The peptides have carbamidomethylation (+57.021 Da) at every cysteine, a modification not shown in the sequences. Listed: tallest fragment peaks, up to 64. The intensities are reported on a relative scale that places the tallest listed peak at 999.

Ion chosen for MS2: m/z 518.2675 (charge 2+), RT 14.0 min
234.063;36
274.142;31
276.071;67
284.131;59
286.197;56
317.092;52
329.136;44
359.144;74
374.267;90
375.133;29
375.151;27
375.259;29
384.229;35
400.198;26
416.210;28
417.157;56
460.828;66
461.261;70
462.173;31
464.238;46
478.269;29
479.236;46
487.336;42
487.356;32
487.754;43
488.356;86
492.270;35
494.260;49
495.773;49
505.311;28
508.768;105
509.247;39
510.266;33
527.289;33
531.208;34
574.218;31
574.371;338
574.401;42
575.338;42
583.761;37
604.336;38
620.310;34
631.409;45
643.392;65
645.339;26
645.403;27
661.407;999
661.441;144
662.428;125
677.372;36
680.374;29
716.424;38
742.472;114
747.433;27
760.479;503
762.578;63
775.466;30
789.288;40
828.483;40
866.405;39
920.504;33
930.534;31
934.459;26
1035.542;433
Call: DCVSSIAKR
Assignment confidence: confident, 99%
Elemental formula: C41H74N14O15S
Calculated mass: 1034.5179 Da
Precursor mass error: +2.5 ppm
Bond coverage: 5 of 8
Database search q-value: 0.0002
Observed mass: 1034.520 Da
Order not shown by the fragments: I6-R9
Identified fragments: 274.142 int. VSS; 276.071 b2; 375.133 b3; 462.173 b4; 487.336 y4; 574.371 y5; 643.392 y6-H2O; 661.407 y6; 742.472 y7-H2O; 760.479 y7; 920.504 y8

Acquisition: The sample was sourced from Arabidopsis thaliana. Experimental condition: material: seedlings; time: 10 days; extract: anti-GFP immunoprecipitation. The protease here was trypsin. Note that the data were acquired on timsTOF Pro with CID fragmentation.